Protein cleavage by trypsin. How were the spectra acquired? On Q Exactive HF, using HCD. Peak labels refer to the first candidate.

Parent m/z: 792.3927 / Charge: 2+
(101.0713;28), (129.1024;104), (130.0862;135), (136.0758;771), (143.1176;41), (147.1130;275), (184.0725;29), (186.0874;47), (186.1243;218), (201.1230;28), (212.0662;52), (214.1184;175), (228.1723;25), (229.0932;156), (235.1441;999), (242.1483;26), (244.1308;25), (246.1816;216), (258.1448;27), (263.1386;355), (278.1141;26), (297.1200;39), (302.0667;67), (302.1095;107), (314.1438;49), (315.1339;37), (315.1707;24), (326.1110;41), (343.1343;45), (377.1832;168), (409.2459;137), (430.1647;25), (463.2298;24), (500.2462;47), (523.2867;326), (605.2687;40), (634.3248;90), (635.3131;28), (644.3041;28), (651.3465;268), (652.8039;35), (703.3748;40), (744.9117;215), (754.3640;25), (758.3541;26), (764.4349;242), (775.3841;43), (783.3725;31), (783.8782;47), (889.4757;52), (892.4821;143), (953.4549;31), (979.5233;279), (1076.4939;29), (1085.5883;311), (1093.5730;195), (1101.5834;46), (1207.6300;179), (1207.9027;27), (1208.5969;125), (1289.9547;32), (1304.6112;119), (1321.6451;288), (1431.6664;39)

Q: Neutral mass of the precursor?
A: 1582.771 Da [(m/z − 1.00728) × 2].

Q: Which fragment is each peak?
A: immonium Q = 101.0713, y1-H2O = 129.1024, y1-NH3 = 130.0862, immonium Y = 136.0758, y1 = 147.1130, int VN-CO = 186.1243, int VN = 214.1184, y2-H2O = 228.1723, int NN = 229.0932, a2 = 235.1441, int QL = 242.1483, y2 = 246.1816, b2 = 263.1386, int NY = 278.1141, int NNN = 343.1343, b3 = 377.1832, y3 = 409.2459, y4 = 523.2867, b5 = 605.2687, y5-NH3 = 634.3248, y5 = 651.3465, y6 = 764.4349, precursor-NH3++ = 783.8782, y7 = 892.4821, y8 = 979.5233, y9 = 1093.5730, y11-NH3 = 1304.6112, y11 = 1321.6451

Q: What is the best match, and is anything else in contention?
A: YVNNNSQLQNYVK
Estimated confidence: secure